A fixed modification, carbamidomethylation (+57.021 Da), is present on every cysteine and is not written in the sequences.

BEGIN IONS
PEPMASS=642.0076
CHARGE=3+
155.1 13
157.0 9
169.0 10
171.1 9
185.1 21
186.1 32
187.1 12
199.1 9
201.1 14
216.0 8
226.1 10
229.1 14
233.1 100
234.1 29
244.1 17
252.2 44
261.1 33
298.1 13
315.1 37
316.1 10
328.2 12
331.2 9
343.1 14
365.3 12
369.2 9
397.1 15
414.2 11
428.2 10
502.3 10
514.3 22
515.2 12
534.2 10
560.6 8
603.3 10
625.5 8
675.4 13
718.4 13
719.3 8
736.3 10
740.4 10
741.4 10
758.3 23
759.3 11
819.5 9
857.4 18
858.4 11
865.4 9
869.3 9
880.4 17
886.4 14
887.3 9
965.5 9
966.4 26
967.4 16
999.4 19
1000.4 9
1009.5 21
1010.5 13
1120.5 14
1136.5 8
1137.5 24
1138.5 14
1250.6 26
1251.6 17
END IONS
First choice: FLANEVLQENYTHLPK[Label:13C(6)15N(2)] (very strong, 99%)
PTMs: a heavy SILAC label on K16
Precursor error: +1.5 ppm
Matched intensity: 39%
From protein: Wee1-like protein kinase (WEE1, P30291)
Observed mass: 1923.001 Da
Annotation: y1 = 155.1; a2 = 233.1; y2 = 252.2; b2 = 261.1; y3 = 365.3; b4-18 = 428.2; y4 = 502.3; y5 = 603.3; y11^2 = 675.4; y12^2 = 740.4; y7 = 880.4; y8 = 1009.5; y8 iso1 = 1010.5; y9-17 = 1120.5; y9 = 1137.5; y9 iso1 = 1138.5; y10 = 1250.6; y10 iso1 = 1251.6

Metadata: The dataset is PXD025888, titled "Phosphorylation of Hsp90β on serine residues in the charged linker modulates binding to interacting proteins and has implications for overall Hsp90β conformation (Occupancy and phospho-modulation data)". Sampled organism(s): Homo sapiens. Which instrument? Orbitrap Fusion. Expect fragment mass errors of up to 0.5 m/z.